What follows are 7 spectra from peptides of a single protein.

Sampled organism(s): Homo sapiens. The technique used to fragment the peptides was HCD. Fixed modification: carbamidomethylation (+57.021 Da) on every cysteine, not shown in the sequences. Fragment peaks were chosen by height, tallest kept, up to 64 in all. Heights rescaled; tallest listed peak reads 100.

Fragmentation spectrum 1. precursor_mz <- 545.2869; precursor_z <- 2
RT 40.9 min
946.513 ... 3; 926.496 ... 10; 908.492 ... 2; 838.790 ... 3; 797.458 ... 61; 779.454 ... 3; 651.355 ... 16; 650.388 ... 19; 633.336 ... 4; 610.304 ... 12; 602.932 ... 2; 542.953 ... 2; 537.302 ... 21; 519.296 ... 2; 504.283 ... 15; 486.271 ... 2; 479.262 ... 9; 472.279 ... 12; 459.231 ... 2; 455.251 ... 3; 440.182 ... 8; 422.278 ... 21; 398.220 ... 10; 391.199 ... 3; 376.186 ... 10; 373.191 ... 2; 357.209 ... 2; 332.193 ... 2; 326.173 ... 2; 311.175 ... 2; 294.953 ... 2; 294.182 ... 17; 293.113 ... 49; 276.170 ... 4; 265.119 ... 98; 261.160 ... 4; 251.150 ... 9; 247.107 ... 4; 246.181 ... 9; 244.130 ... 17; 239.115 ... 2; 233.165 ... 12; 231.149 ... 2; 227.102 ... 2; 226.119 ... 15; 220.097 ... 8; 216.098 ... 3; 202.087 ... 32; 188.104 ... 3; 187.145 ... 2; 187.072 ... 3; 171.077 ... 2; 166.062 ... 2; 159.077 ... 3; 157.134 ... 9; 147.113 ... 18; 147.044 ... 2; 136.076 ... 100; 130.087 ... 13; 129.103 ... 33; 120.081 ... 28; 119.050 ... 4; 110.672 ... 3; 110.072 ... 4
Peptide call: YEFLDKFK [99%]
Fragment annotation: {"immonium F": 120.08, "y1-18": 129.10, "y1-17": 130.09, "immonium Y": 136.08, "y1": 147.11, "internal-FL-28": 233.17, "internal-DK": 244.13, "internal-FL": 261.16, "a2": 265.12, "y2-18": 276.17, "b2": 293.11, "y2": 294.18, "internal-FLD": 376.19, "internal-DKF": 391.20, "y3": 422.28, "b3": 440.18, "internal-FLDK": 504.28, "y4-18": 519.30, "y4": 537.30, "y5": 650.39, "y6": 797.46, "y7-18": 908.49, "y7": 926.50}

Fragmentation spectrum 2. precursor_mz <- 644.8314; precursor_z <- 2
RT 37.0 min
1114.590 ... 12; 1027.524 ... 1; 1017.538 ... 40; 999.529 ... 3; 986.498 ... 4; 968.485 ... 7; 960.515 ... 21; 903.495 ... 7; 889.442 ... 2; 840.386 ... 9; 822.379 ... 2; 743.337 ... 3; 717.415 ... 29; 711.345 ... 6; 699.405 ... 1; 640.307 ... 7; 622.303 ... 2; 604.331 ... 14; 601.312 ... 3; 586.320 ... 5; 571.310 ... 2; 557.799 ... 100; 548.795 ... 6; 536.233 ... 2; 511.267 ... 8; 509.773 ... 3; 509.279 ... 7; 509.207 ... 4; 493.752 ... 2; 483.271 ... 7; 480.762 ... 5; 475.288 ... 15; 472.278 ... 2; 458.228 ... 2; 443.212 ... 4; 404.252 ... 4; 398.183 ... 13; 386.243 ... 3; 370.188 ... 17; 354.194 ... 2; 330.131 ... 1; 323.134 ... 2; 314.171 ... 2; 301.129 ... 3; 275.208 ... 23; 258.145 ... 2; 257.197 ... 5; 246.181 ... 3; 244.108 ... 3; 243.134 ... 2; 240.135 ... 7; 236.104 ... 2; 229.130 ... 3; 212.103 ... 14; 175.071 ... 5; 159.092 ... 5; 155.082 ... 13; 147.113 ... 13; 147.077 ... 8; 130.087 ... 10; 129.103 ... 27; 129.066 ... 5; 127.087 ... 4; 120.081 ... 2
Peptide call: SSPGGWLEAEKK [99%]
Fragment annotation: {"internal-PG-28": 127.09, "y1-18": 129.10, "y1-17": 130.09, "a2": 147.08, "y1": 147.11, "internal-PG": 155.08, "immonium W": 159.09, "b2": 175.07, "internal-PGG": 212.10, "internal-EK-18": 240.14, "internal-LE": 243.13, "internal-GW": 244.11, "y2-18": 257.20, "internal-EK": 258.15, "y2": 275.21, "internal-GGW": 301.13, "internal-LEA": 314.17, "internal-EAE": 330.13, "y3-18": 386.24, "internal-PGGW": 398.18, "y3": 404.25, "internal-LEAE": 443.21, "internal-EAEK": 458.23, "y4": 475.29, "y8^2": 480.76, "internal-PGGWL": 511.27, "y10-18^2": 548.80, "y10^2": 557.80, "y5-18": 586.32, "y11^2": 601.31, "y5": 604.33, "internal-PGGWLE": 640.31, "y6-18": 699.41, "y6": 717.42, "y7": 903.50, "y8": 960.52, "y9-18": 999.53, "y9": 1017.54, "y10": 1114.59}

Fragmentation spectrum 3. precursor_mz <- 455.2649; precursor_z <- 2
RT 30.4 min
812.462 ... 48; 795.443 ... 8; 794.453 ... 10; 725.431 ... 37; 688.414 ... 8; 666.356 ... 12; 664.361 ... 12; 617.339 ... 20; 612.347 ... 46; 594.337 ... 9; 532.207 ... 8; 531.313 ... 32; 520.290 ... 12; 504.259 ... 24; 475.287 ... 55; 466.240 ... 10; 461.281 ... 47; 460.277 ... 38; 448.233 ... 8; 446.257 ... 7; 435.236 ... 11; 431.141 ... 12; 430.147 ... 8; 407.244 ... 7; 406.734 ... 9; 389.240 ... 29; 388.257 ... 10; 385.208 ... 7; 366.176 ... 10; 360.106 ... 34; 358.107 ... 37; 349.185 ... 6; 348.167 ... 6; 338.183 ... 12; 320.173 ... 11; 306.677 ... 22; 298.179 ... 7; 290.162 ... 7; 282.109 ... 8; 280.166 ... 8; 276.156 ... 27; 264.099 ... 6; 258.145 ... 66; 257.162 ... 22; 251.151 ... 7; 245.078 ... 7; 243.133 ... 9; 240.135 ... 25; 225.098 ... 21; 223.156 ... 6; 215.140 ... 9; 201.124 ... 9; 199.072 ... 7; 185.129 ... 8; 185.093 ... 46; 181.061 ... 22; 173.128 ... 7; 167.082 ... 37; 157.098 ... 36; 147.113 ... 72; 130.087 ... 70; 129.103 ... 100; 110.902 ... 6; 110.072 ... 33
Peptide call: PSLHSLQK [90%]
Fragment annotation: {"immonium H": 110.07, "y1-18": 129.10, "y1-17": 130.09, "y1": 147.11, "a2": 157.10, "b2-18": 167.08, "internal-SL-28": 173.13, "b2": 185.09, "internal-SL": 201.12, "internal-LH-28": 223.16, "internal-HS": 225.10, "internal-LH": 251.15, "y2-18": 257.16, "y2-17": 258.15, "b3-18": 280.17, "b3": 298.18, "y5^2": 306.68, "internal-SLH-18": 320.17, "internal-SLH": 338.18, "y3": 388.26, "y7^2": 406.73, "b4": 435.24, "prec-18^2": 446.26, "internal-HSLQ": 466.24, "y4": 475.29, "b5-18": 504.26, "y5-18": 594.34, "y5": 612.35, "b6-18": 617.34, "y6": 725.43, "y7-18": 794.45, "y7-17": 795.44, "y7": 812.46}

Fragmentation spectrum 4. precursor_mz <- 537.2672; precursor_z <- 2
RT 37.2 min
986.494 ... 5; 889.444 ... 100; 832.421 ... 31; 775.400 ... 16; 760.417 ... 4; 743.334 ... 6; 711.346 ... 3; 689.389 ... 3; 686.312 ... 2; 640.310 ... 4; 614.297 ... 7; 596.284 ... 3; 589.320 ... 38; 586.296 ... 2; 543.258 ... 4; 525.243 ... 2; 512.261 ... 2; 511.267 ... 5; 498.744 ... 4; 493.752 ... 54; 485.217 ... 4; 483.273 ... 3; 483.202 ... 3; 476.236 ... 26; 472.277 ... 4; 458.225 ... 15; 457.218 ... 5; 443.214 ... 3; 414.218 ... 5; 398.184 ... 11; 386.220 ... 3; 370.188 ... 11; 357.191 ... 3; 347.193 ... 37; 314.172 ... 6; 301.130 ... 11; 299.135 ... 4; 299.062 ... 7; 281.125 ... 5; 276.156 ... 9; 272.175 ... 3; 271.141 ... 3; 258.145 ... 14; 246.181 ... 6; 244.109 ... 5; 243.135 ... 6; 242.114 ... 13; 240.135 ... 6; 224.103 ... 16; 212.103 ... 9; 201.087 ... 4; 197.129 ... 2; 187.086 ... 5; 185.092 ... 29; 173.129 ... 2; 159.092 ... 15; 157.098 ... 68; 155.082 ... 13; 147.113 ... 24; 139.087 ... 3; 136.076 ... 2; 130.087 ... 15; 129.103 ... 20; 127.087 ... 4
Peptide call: SPGGWLEAEK [99%]
Fragment annotation: {"internal-PG-28": 127.09, "y1-18": 129.10, "y1-17": 130.09, "y1": 147.11, "internal-PG": 155.08, "a2": 157.10, "immonium W": 159.09, "b2": 185.09, "internal-EA": 201.09, "internal-PGG": 212.10, "b3-18": 224.10, "b3": 242.11, "internal-LE": 243.14, "internal-GW": 244.11, "y2-18": 258.15, "a4": 271.14, "y2": 276.16, "b4-18": 281.13, "b4": 299.14, "internal-GGW": 301.13, "internal-LEA": 314.17, "y3": 347.19, "internal-GWL": 357.19, "internal-PGGW": 398.18, "internal-LEAE": 443.21, "a5": 457.22, "y4-18": 458.23, "y4": 476.24, "b5": 485.22, "y9^2": 493.75, "internal-PGGWL": 511.27, "y5": 589.32, "internal-PGGWLE": 640.31, "y6": 775.40, "y7": 832.42, "y8": 889.44, "y9": 986.49}

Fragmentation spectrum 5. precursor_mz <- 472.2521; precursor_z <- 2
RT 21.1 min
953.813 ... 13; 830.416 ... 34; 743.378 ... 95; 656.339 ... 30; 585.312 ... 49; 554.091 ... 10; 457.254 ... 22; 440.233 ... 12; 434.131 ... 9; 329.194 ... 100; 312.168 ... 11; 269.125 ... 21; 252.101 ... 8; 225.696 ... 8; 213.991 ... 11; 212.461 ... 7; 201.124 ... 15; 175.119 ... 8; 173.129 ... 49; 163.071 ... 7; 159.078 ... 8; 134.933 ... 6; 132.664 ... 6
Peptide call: LSSAQQPGR [99%]
Fragment annotation: {"internal-SA": 159.08, "a2": 173.13, "y1": 175.12, "b2": 201.12, "y3-17": 312.17, "y3": 329.19, "y4-17": 440.23, "y4": 457.25, "y5": 585.31, "y6": 656.34, "y7": 743.38, "y8": 830.42}

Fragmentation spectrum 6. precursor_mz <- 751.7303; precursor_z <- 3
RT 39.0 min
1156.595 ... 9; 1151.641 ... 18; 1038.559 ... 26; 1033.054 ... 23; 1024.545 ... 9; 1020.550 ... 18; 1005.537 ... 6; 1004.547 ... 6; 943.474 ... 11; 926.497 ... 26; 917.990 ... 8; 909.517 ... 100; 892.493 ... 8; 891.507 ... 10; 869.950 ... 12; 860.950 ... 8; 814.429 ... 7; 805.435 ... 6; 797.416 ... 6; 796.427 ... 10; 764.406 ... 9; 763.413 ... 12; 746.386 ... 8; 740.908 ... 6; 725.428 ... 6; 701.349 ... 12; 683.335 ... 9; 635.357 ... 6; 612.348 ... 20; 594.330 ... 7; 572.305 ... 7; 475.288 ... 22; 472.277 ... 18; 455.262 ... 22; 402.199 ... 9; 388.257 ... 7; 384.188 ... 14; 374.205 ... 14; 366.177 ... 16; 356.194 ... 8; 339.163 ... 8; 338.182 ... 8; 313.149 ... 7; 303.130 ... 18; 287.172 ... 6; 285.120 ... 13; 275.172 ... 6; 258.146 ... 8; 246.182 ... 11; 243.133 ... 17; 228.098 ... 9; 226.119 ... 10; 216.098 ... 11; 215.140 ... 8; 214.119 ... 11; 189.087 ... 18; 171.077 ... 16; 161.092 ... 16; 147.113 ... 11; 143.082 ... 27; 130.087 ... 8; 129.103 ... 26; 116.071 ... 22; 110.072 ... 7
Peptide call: STGGVLEESNKIEPSLHSLQK [99%]
Fragment annotation: {"immonium H": 110.07, "y1-18": 129.10, "y1-17": 130.09, "y1": 147.11, "a2": 161.09, "b2-18": 171.08, "b2": 189.09, "internal-GGV": 214.12, "internal-LE-28": 215.14, "internal-TGG": 216.10, "b3-18": 228.10, "internal-LE": 243.13, "y2-17": 258.15, "y2": 275.17, "b4-18": 285.12, "b4": 303.13, "internal-SLH": 338.18, "a5": 374.21, "b5-18": 384.19, "y3": 388.26, "b5": 402.20, "y8^2": 455.26, "y4": 475.29, "y5": 612.35, "internal-PSLHSL": 635.36, "y6": 725.43, "y13^2": 740.91, "y14-18^2": 796.43, "y14^2": 805.44, "y15-18^2": 860.95, "y15^2": 869.95, "y8-18": 891.51, "y8-17": 892.49, "y8": 909.52, "y16-17^2": 917.99, "y16^2": 926.50, "y18^2": 1004.55, "y9-18": 1020.55, "y19-17^2": 1024.55, "y19^2": 1033.05, "y9": 1038.56, "y10": 1151.64}

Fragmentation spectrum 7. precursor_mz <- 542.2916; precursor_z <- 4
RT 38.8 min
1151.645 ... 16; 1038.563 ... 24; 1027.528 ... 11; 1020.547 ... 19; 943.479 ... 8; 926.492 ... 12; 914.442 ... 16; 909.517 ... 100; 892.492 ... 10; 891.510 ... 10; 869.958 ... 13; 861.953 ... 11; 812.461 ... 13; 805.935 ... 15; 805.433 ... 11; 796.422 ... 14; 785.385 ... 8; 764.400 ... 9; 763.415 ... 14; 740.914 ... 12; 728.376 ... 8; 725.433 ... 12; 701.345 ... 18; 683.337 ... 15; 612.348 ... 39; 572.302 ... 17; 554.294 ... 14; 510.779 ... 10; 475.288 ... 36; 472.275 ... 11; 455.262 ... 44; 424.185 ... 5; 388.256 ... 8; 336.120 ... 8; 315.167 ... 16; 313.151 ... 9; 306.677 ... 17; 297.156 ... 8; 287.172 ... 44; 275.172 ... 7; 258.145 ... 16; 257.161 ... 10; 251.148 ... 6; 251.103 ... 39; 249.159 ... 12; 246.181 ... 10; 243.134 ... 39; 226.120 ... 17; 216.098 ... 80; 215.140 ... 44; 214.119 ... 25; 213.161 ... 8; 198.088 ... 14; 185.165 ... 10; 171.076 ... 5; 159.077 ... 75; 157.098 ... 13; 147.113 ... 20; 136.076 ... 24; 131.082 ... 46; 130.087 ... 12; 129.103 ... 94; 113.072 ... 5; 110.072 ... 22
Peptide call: TGGVLEESNKIEPSLHSLQK [99%]
Fragment annotation: {"immonium H": 110.07, "y1-18": 129.10, "y1-17": 130.09, "a2": 131.08, "y1": 147.11, "internal-GV": 157.10, "b2": 159.08, "internal-VL-28": 185.17, "b3-18": 198.09, "internal-VL": 213.16, "internal-GGV": 214.12, "internal-LE-28": 215.14, "b3": 216.10, "internal-LE": 243.13, "y2-18": 257.16, "y2-17": 258.15, "y2": 275.17, "a4": 287.17, "b4-18": 297.16, "y5^2": 306.68, "b4": 315.17, "y3": 388.26, "y8^2": 455.26, "y4": 475.29, "y9-18^2": 510.78, "y5": 612.35, "y6": 725.43, "y13^2": 740.91, "y14-18^2": 796.42, "y14^2": 805.43, "y14^2 isotope": 805.94, "y7": 812.46, "y15^2": 869.96, "y8-18": 891.51, "y8-17": 892.49, "y8": 909.52, "y16^2": 926.49, "y9-18": 1020.55, "y9": 1038.56, "y10": 1151.65}

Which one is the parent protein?
Protein-lysine methyltransferase METTL21C (METTL21C, Q5VZV1).

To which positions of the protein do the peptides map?
LSSAQQPGR (5-13), SSPGGWLEAEKK (19-30), SPGGWLEAEK (20-29), STGGVLEESNKIEPSLHSLQK (37-57), TGGVLEESNKIEPSLHSLQK (38-57), PSLHSLQK (50-57), YEFLDKFK (231-238).

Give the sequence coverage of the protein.
50 of the 264 residues, or 19%.